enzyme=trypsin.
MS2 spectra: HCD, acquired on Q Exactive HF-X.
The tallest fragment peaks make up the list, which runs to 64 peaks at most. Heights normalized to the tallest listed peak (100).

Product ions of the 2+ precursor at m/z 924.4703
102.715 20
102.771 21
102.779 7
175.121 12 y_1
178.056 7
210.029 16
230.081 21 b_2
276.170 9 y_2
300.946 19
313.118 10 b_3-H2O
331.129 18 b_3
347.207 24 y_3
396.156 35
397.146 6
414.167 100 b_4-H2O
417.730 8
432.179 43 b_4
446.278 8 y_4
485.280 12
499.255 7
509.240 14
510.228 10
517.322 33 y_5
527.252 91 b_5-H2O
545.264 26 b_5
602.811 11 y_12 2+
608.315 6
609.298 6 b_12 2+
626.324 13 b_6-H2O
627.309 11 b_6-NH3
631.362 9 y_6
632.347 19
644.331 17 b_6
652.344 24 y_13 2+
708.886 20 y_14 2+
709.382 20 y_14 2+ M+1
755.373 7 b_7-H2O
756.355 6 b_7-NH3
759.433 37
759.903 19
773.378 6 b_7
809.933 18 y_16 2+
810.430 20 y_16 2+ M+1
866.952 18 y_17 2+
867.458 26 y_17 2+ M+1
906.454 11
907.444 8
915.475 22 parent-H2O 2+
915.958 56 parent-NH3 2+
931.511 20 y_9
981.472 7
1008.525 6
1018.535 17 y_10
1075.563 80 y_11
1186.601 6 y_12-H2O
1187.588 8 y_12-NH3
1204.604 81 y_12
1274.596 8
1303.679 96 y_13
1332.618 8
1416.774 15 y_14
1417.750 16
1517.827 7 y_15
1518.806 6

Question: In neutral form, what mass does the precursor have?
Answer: Neutral mass = 2 × (m/z − 1.00728) = 1846.926 Da.

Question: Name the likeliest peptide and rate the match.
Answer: DNTTIVEGSGDKNAVATR
Reliability: confident, 99%

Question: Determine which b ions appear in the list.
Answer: b2, b3, b4, b5, b6, b7 and b12.

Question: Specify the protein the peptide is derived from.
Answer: Chaperonin GroEL (groL, A0AB35G257, Leuconostoc gelidum), residues 326 to 343; number of other genes with the same peptide: 2.

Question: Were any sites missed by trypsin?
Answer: Yes, 1: after K12.